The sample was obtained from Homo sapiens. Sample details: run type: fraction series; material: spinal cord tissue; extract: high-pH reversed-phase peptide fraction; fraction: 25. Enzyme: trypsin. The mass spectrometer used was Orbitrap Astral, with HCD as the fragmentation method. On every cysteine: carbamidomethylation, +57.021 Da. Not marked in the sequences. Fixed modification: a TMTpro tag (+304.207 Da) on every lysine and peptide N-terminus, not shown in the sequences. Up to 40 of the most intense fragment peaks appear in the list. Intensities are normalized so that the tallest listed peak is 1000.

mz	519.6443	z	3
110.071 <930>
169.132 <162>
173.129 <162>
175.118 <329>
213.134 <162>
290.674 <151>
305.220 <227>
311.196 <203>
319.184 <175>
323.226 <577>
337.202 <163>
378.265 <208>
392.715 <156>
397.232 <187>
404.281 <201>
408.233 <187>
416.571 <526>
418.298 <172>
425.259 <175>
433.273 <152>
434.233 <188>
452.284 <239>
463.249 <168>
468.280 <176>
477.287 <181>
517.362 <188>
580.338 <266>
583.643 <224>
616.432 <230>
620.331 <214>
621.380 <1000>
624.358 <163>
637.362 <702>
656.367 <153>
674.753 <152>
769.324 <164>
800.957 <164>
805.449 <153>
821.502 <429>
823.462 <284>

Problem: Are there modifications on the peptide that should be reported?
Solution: The answer is no.

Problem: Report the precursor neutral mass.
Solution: Multiplying (m/z − 1.00728) by 3 gives a neutral mass of 1555.911 Da.

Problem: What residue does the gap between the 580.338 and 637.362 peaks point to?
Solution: Peak-to-peak difference 57.024; matches glycine (G), residue mass 57.021.

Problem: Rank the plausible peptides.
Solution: FQGVSLPVHLR
Posterior probability: 99%
Other candidates: none

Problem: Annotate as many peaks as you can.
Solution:
y1+ 175.12
y3+ 425.26
y3++ 213.13
y5+ 621.38
y5++ 311.20
y7+ 821.50
b1+ 452.28
b2+ 580.34
b3+ 637.36
b5+ 823.46
y3-NH3+ 408.23
b3-NH3+ 620.33
b5-H2O+ 805.45
immonium H 110.07